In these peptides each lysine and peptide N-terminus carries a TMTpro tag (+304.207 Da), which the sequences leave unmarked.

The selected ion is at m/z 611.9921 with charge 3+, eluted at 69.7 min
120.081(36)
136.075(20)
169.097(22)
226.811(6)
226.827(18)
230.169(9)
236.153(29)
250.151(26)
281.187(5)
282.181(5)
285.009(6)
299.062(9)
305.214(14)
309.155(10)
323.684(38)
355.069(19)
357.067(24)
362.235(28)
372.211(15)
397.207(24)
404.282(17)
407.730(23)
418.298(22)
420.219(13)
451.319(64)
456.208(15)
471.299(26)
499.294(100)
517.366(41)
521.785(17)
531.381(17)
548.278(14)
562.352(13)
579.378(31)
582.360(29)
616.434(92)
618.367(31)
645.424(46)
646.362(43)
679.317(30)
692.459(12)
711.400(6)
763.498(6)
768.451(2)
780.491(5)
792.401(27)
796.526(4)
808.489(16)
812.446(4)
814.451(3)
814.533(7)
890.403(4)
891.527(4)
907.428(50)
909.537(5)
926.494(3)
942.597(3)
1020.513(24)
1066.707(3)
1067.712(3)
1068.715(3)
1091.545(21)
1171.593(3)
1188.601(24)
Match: GHFPAIDIMQSASR
Certainty: 0.99
Calculated monoisotopic mass: 1832.9528 Da; Explained intensity: 51%; Bond coverage: 10 of 13; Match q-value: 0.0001; Protein: Flagellum-specific ATP synthase (fliI, Q6MHY3); Position in protein: 347-360; Protein's organism: Bdellovibrio bacteriovorus; Residues whose order the peaks leave open: S11-R14
Ion assignments: 120.081 imm. F, 169.097 int PA, 250.151 b2++, 282.181 int PAI, 305.214 whole tag, 323.684 b3++, 362.235 b1, 372.211 b4++, 397.207 int PAID, 407.730 b5++, 420.219 y4, 471.299 a2, 499.294 b2, 521.785 b7++, 548.278 y5, 618.367 a3, 646.362 b3, 679.317 y6, 792.401 y7, 814.451 b5, 890.403 y8-NH3, 907.428 y8, 1020.513 y9, 1091.545 y10, 1188.601 y11
Apparently also in the isolation window: VLVPTQEAIQK [z=3] - 451.319 y1, 517.366 b2, 579.378 y2, 616.434 b3, 692.459 y3, 763.498 y4, 814.533 b5, 942.597 b6

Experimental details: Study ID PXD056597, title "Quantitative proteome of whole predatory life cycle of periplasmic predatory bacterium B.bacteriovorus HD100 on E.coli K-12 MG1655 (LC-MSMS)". Organism of origin: Bdellovibrio bacteriovorus HD100. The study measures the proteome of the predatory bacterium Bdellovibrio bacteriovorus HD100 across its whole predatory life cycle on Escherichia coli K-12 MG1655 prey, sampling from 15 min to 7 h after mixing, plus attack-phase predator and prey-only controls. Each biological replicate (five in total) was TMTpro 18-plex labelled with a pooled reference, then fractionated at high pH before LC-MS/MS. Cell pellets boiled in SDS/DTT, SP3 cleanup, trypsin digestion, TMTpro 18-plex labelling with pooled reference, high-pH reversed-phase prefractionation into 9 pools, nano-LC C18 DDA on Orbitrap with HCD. Experimental condition: strain: HD100 and K-12 MG1655; material: cell pellet; genotype: wild type; medium: Ca/HEPES buffer. Digested with trypsin. Acquisition was done on Orbitrap Fusion Lumos.